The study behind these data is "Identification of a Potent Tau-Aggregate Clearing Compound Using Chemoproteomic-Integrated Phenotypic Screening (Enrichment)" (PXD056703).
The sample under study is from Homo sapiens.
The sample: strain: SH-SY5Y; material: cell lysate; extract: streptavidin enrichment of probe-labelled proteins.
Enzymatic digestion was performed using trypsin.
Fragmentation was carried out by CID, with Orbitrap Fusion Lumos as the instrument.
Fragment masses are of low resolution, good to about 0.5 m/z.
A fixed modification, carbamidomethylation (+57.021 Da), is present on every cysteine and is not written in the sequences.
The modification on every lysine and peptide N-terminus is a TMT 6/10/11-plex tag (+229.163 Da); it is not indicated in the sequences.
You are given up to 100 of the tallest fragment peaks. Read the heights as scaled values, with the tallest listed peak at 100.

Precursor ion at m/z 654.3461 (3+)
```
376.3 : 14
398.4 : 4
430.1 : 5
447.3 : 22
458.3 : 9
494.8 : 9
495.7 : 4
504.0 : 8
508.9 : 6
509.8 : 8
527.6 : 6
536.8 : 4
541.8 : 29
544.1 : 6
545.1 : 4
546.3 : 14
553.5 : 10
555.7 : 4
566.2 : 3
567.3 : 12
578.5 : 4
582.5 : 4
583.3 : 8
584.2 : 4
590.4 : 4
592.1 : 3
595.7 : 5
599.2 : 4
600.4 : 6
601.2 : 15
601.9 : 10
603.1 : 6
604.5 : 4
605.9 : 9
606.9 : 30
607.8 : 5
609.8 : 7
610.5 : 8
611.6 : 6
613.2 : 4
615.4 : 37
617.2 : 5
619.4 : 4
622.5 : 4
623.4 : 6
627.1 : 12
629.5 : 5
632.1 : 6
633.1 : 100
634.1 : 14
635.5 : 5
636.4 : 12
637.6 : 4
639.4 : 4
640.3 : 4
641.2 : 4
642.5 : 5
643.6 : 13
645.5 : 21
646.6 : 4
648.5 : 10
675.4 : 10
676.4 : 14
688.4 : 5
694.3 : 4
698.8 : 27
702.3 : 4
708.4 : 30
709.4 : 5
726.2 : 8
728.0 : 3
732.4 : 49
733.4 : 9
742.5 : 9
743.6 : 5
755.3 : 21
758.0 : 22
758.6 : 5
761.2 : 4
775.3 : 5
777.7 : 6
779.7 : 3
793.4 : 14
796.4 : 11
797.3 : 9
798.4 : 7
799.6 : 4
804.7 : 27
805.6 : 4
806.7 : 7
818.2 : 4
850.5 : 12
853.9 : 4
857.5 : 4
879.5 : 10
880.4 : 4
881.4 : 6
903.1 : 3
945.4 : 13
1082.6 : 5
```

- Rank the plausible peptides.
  {"EYIYM(ox)HFGEVAK": "very high"}

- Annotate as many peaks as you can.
  y1: 376.3
y2: 447.3
b6²⁺: 541.8
y3: 546.3
b7²⁺: 615.4
precursor-H2O³⁺: 648.5
y4: 675.4
b9²⁺: 708.4
y5: 732.4
y5+i: 733.4
b10²⁺: 758.0
y6: 879.5
y6+i: 880.4
b5: 945.4
b6: 1082.6